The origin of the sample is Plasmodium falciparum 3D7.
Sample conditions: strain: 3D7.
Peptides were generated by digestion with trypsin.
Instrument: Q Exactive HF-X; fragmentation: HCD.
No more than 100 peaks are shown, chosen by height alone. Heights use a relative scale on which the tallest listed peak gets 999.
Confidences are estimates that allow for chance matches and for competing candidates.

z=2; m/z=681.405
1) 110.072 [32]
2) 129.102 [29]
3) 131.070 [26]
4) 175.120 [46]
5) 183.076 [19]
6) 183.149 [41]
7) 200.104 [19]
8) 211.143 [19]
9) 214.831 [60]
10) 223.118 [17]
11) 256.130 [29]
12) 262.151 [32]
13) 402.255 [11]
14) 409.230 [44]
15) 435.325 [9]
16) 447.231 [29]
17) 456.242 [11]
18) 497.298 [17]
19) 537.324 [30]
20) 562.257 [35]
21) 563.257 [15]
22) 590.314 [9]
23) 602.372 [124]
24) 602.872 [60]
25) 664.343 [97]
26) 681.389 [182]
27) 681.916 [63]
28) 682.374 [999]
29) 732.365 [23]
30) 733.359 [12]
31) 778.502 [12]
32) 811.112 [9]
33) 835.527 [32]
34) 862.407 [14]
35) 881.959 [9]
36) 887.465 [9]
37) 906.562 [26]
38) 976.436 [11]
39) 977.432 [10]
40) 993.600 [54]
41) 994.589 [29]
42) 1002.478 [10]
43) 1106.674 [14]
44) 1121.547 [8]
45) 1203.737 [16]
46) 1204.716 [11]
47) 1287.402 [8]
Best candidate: SAPISAGIKKPHR (99%)
Mods: none
Formula: C60H104N20O16
Matched intensity: 25%
Bonds covered: 9 of 12
Residues whose order the peaks leave open: S1-A2, I8-K9, P11-H12
Identified fragments:
110.072 → Imm-H
175.120 → y1+
183.149 → int. PI-CO
211.143 → int. PI
256.130 → b3+
409.230 → y3+
456.242 → b5+
497.298 → y9++
537.324 → y4+
602.372 → y11++
602.872 → y11++ 13C
778.502 → y6+
835.527 → y7+
906.562 → y8+
993.600 → y9+
1106.674 → y10+
1203.737 → y11+